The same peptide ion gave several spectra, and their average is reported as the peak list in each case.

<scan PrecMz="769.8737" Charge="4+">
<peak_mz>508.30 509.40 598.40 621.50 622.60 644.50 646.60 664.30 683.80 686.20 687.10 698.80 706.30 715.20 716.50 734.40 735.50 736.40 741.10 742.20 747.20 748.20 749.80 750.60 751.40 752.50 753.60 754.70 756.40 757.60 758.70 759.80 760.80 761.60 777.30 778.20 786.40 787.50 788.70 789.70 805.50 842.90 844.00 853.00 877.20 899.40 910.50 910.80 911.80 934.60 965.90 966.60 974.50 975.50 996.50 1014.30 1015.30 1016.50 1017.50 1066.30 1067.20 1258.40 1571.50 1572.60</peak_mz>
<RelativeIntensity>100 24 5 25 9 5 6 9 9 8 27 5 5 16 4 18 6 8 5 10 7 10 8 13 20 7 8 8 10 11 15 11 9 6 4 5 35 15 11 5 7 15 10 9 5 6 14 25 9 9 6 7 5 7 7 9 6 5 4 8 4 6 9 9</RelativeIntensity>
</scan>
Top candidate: M[Oxidation]M[Oxidation]YSPIC[Carbamidomethyl]LTQDEFHPFIEALLPHVR
Conf.: confident
Not ruled out: -
Share of listed intensity explained: 42%
Order taken from the database: M1-L8, P15-I17, P22-R25
Peaks accounted for:
  508.30 y4
  621.50 y5
  734.40 y6
  805.50 y7
  934.60 y8
  646.60 y11(2+)
  715.20 y12(2+)
  853.00 y14(2+)
  910.80 y15(2+)
  974.50 y16(2+)
  683.80 y17(3+)
  751.40 b12(2+)
  716.50 y6-H2O
  742.20 b12-H2O(2+)
  509.40 y4 iso1
  622.60 y5 iso1
  735.50 y6 iso1

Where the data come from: The biological source of the sample is Rattus norvegicus. Fragmentation technique: CID. Fragment m/z values are accurate only to about 0.5.